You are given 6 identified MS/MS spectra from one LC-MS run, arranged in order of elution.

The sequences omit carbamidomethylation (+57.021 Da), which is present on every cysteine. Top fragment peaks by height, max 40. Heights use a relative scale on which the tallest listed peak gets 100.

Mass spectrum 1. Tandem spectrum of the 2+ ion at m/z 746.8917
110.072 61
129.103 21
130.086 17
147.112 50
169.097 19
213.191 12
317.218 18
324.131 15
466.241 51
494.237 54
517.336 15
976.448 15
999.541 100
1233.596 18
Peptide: AVGEHPQAADTVGIK
How sure: 0.90
Elemental formula: C64H105N19O22
Matched intensity: 93%
Peak labels:
110.072 61 imm. H
129.103 21 y1-18
130.086 17 y1-17
147.112 50 y1
169.097 19 unknown
213.191 12 unknown
317.218 18 y3
324.131 15 int. GEH
466.241 51 a5
494.237 54 b5
517.336 15 y5
976.448 15 b10
999.541 100 y10
1233.596 18 b13

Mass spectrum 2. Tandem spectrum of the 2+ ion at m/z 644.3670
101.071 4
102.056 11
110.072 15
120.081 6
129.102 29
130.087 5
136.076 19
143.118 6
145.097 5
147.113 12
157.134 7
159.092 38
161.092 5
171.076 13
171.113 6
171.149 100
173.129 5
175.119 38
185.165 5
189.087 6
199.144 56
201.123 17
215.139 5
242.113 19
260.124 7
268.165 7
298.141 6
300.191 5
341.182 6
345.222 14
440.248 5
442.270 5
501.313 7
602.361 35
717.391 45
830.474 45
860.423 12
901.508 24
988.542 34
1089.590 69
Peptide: VVTSAIDTGVGIR
How sure: 0.99
Elemental formula: C55H98N16O19
Matched intensity: 74%
Peak labels:
101.071 4 unknown
102.056 11 unknown
110.072 15 unknown
120.081 6 unknown
129.102 29 unknown
130.087 5 unknown
136.076 19 unknown
143.118 6 int. GI-28
145.097 5 unknown
147.113 12 unknown
157.134 7 unknown
159.092 38 unknown
161.092 5 int. TS-28
171.076 13 int. TS-18
171.113 6 int. GI
171.149 100 a2
173.129 5 int. VT-28
175.119 38 y1
185.165 5 unknown
189.087 6 int. TS
199.144 56 b2
201.123 17 int. VT
215.139 5 unknown
242.113 19 int. TSA-18
260.124 7 int. TSA
268.165 7 unknown
298.141 6 unknown
300.191 5 b3
341.182 6 unknown
345.222 14 y3
440.248 5 b5-18
442.270 5 unknown
501.313 7 y5
602.361 35 y6
717.391 45 y7
830.474 45 y8
860.423 12 unknown
901.508 24 y9
988.542 34 y10
1089.590 69 y11

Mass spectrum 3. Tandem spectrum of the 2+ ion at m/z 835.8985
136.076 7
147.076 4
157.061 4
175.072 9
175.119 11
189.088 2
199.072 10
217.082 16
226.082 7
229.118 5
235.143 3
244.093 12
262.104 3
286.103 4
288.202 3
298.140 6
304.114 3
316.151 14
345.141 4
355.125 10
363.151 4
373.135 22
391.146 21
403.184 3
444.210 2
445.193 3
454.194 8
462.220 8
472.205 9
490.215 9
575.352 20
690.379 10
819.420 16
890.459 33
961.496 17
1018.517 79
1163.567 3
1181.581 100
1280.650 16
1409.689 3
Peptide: SSSEVYGAAEDSSLLR
How sure: 0.99
Elemental formula: C69H111N19O29
Matched intensity: 93%
Peak labels:
136.076 7 imm. Y
147.076 4 a2
157.061 4 b2-18
175.072 9 b2
175.119 11 y1
189.088 2 int. SE-28
199.072 10 int. SE-18
217.082 16 int. SE
226.082 7 unknown
229.118 5 int. EV
235.143 3 unknown
244.093 12 b3-18
262.104 3 b3
286.103 4 int. SSE-18
288.202 3 y2
298.140 6 int. SEV-18
304.114 3 int. SSE
316.151 14 int. SEV
345.141 4 unknown
355.125 10 unknown
363.151 4 a4
373.135 22 b4-18
391.146 21 b4
403.184 3 int. SSEV
444.210 2 unknown
445.193 3 unknown
454.194 8 unknown
462.220 8 a5
472.205 9 b5-18
490.215 9 b5
575.352 20 y5
690.379 10 y6
819.420 16 y7
890.459 33 y8
961.496 17 y9
1018.517 79 y10
1163.567 3 y11-18
1181.581 100 y11
1280.650 16 y12
1409.689 3 y13

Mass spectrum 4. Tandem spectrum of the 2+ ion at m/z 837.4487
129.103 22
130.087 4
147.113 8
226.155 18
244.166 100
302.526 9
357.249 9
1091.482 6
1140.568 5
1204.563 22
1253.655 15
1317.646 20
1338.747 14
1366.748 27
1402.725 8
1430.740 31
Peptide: GRGDM[+15.9949]VGLDSSIILPK
How sure: 0.90
Elemental formula: C71H124N20O24S
Matched intensity: 82%
Peak labels:
129.103 22 y1-18
130.087 4 y1-17
147.113 8 y1
226.155 18 y2-18
244.166 100 y2
302.526 9 unknown
357.249 9 y3
1091.482 6 b11
1140.568 5 b12-64
1204.563 22 b12
1253.655 15 b13-64
1317.646 20 b13
1338.747 14 unknown
1366.748 27 unknown
1402.725 8 unknown
1430.740 31 b14

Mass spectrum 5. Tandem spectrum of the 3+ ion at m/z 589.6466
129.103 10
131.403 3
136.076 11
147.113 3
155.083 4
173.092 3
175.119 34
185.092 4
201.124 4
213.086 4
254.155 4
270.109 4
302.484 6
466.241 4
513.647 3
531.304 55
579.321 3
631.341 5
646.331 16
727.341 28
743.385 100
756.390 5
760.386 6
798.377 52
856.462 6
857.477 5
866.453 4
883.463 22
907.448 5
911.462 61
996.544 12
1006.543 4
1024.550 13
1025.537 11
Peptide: RPGETADALLPDGWLR
How sure: 0.90
Elemental formula: C78H123N23O24
Matched intensity: 82%
Peak labels:
129.103 10 unknown
131.403 3 unknown
136.076 11 unknown
147.113 3 unknown
155.083 4 int. PG
173.092 3 int. TA
175.119 34 y1
185.092 4 int. PD-28
201.124 4 unknown
213.086 4 int. PD
254.155 4 unknown
270.109 4 int. PDG
302.484 6 unknown
466.241 4 unknown
513.647 3 unknown
531.304 55 y4
579.321 3 unknown
631.341 5 unknown
646.331 16 y5
727.341 28 b7
743.385 100 y6
756.390 5 unknown
760.386 6 unknown
798.377 52 b8
856.462 6 y7
857.477 5 unknown
866.453 4 unknown
883.463 22 a9
907.448 5 unknown
911.462 61 b9
996.544 12 a10
1006.543 4 b10-18
1024.550 13 b10
1025.537 11 unknown

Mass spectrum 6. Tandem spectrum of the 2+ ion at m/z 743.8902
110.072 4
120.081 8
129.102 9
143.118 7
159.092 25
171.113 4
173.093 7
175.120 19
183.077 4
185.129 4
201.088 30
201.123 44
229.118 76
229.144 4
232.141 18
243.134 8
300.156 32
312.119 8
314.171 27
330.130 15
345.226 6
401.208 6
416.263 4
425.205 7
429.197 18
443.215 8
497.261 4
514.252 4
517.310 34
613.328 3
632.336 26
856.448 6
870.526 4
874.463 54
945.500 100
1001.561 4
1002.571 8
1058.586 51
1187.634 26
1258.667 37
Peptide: VEAELAELDTALGR
How sure: 0.99
Elemental formula: C63H107N17O24
Matched intensity: 88%
Peak labels:
110.072 4 unknown
120.081 8 unknown
129.102 9 unknown
143.118 7 int. LG-28
159.092 25 unknown
171.113 4 int. LG
173.093 7 int. TA
175.120 19 y1
183.077 4 int. EA-18
185.129 4 int. LA
201.088 30 int. EA
201.123 44 a2
229.118 76 b2
229.144 4 unknown
232.141 18 y2
243.134 8 int. EL
300.156 32 b3
312.119 8 int. EAE-18
314.171 27 int. AEL
330.130 15 int. EAE
345.226 6 y3
401.208 6 unknown
416.263 4 y4
425.205 7 unknown
429.197 18 b4
443.215 8 int. EAEL
497.261 4 unknown
514.252 4 unknown
517.310 34 y5
613.328 3 unknown
632.336 26 y6
856.448 6 y8-18
870.526 4 unknown
874.463 54 y8
945.500 100 y9
1001.561 4 unknown
1002.571 8 unknown
1058.586 51 y10
1187.634 26 y11
1258.667 37 y12

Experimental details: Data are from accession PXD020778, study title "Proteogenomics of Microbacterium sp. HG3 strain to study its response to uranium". Sample organism: Microbacterium sp. The study examines the proteome of Microbacterium sp. HG3 exposed to 10 µM uranyl nitrate compared with unexposed control cultures. Samples were taken 30 min, 4 h and 24 h after exposure, and spectra were searched against a protein database derived from the strain's complete genome. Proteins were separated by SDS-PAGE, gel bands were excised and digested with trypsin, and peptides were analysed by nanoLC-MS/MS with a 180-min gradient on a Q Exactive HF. The sample: strain: HG3. Proteins were digested with trypsin. Acquisition was done on Q Exactive HF.